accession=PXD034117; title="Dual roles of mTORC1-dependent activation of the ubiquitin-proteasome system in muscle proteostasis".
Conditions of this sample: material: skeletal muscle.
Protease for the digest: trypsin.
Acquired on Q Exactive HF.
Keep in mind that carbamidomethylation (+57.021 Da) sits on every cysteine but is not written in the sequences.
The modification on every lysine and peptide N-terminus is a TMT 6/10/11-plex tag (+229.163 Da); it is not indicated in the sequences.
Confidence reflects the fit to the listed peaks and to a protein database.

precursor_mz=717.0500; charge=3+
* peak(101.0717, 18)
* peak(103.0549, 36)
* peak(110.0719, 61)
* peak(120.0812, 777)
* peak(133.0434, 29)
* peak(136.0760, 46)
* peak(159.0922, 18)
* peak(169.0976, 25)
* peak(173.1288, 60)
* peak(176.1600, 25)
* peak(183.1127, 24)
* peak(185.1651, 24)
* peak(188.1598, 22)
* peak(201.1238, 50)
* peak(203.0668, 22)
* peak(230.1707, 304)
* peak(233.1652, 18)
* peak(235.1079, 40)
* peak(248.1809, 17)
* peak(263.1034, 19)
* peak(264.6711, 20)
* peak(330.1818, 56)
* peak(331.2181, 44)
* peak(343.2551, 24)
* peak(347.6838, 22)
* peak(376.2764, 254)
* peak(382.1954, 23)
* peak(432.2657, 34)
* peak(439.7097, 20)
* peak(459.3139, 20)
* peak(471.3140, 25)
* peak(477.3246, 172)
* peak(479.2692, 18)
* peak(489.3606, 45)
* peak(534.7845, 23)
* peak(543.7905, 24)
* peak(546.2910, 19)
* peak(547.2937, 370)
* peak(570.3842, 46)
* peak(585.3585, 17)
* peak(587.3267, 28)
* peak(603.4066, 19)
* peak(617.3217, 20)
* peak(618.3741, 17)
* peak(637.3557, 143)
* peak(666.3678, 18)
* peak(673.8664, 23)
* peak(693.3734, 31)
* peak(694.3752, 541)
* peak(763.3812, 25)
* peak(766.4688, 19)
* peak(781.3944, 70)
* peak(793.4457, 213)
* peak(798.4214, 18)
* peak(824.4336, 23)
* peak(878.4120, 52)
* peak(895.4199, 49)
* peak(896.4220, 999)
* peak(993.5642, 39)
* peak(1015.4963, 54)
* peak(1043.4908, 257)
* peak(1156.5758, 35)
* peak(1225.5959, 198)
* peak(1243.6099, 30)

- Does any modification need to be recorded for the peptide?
  None.

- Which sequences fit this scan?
  TTDFSDFLSIVGCTK (99%)

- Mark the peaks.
  376.2764 (y1), 477.3246 (y2), 637.3557 (y3), 694.3752 (y4), 793.4457 (y5), 993.5642 (y7), 331.2181 (b1), 432.2657 (b2), 547.2937 (b3), 781.3944 (b5), 896.4220 (b6), 1043.4908 (b7), 1156.5758 (b8), 1243.6099 (b9), 459.3139 (y2-H2O), 763.3812 (b5-H2O), 878.4120 (b6-H2O), 1225.5959 (b9-H2O), 1015.4963 (a7), 173.1288 (int LS-CO), 183.1127 (int LS-H2O), 201.1238 (int LS), 203.0668 (int SD), 235.1079 (int FS), 263.1034 (int DF), 120.0812 (immonium F), 133.0434 (immonium C(cam)), 230.1707 (tag ion)

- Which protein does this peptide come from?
  Cysteine and histidine-rich domain-containing protein 1 (Chordc1, Q9D1P4), residues 47 to 61.

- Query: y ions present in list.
  y1, y2, y3, y4, y5 and y7.

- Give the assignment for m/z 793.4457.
  That peak, m/z 793.4457, is y5: the last 5 residues (VGCTK), charge 1+.

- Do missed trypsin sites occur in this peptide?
  There are none.